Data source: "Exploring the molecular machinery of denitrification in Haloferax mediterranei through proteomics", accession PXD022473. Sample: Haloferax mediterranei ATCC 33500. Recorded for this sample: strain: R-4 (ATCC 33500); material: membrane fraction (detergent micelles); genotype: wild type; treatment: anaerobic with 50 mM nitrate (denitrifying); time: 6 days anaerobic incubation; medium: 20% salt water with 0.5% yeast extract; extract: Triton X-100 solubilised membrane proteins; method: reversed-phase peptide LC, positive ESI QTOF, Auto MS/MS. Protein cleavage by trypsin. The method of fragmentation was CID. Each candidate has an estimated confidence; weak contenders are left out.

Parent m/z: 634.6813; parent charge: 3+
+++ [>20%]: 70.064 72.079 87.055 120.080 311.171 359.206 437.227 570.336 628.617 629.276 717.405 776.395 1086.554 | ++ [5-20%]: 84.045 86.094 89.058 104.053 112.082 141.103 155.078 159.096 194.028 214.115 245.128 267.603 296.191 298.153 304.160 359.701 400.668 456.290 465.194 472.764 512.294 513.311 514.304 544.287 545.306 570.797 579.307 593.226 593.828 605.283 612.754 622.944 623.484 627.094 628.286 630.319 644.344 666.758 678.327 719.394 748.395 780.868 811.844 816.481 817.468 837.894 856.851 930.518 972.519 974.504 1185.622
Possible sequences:
- FPVVGEFPVNVFGGPLAR 0.90
Modifications: none
Elemental formula: C92H136N22O22
Calculated mass: 1901.0200 Da
Share of listed intensity explained: 63%
Cleavages seen: 8 of 17
Taxon: Haloferax mediterranei
Precursor neutral mass: 1901.022 Da
Residues the ladder does not order: F1-P2, V3-F7, P8-V9, P15-R18
Interpreted peaks: 70.064 -> Imm-P, 72.079 -> Imm-V, 84.045 -> Imm-E-18, 86.094 -> Imm-L/I, 87.055 -> Imm-N, 120.080 -> Imm-F, 245.128 -> b2, 311.171 -> internal PVN, 359.206 -> y7(2+), 456.290 -> y4, 513.311 -> y5, 570.336 -> y6, 717.405 -> y7, 776.395 -> b7, 816.481 -> y8, 930.518 -> y9, 972.519 -> b9, 1086.554 -> b10, 1185.622 -> b11